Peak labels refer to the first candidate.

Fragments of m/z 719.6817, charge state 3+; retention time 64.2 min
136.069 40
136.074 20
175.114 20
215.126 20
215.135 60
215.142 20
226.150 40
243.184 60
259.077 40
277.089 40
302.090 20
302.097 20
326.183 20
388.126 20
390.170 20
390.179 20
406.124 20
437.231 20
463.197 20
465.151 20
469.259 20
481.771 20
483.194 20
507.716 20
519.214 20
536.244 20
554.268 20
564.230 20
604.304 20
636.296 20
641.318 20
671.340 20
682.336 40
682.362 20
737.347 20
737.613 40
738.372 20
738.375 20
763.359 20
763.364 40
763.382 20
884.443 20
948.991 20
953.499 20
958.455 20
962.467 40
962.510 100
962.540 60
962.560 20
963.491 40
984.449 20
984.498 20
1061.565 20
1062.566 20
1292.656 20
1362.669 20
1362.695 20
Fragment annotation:
136.07 Imm-Y
215.14 a2
390.17 b3
519.21 b4
737.35 y6
763.36 y13²⁺
884.44 y15²⁺
962.51 y8
1061.57 y9
1062.57 y9 isotope
1362.67 y12
Sequence: IEM(+15.99)ELYADDVPKTAENFR
Conf.: 0.90
Also possible: none close
Modifications: oxidation on M3
Formula: C94H145N23O33S
Calculated monoisotopic mass: 2156.0096 Da
Share of listed intensity explained: 21%
Precursor neutral mass: 2156.023 Da
Order taken from the database: I1-M3, A7-D9, P11-K12, T13-R18

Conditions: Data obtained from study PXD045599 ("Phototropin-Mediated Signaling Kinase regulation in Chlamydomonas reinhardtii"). The sample was taken from Chlamydomonas reinhardtii. Phosphoproteomics of Chlamydomonas reinhardtii wild type and phototropin mutant cells to find kinases in the phototropin signaling pathway. Cells were dark acclimated and then exposed to blue light. The proteins underwent trypsin digestion. Spectra from TripleTOF 5600.